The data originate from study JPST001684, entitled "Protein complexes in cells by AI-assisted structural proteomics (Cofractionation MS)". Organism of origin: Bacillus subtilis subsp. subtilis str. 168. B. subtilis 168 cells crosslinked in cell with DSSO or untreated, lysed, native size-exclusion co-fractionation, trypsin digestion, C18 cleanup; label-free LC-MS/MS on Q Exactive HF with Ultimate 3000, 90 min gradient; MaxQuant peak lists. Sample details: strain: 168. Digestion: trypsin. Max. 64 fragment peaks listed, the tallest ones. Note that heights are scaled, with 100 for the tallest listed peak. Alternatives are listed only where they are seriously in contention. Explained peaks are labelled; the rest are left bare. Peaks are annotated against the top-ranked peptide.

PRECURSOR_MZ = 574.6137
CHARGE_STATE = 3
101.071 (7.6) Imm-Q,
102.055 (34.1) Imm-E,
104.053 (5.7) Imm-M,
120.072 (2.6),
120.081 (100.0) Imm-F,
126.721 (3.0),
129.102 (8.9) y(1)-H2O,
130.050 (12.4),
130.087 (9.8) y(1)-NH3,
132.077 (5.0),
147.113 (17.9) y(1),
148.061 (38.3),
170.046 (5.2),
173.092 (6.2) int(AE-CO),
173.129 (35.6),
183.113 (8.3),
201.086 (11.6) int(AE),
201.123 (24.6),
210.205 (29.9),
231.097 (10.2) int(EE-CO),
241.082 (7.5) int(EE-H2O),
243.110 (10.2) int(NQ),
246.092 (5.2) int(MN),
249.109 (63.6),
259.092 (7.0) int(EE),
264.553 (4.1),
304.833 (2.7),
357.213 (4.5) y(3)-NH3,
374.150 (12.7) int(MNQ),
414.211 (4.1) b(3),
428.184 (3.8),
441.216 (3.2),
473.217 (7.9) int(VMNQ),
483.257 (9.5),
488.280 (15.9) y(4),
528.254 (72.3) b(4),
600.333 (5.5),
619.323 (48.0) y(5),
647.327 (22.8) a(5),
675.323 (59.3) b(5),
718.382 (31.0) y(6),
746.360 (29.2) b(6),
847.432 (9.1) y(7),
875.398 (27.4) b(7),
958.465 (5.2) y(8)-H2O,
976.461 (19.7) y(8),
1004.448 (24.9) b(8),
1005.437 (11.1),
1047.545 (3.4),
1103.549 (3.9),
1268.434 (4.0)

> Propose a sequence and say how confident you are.
RQENFAEEVMNQVK
Certainty: 0.99

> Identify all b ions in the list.
b3, b4, b5, b6, b7 and b8.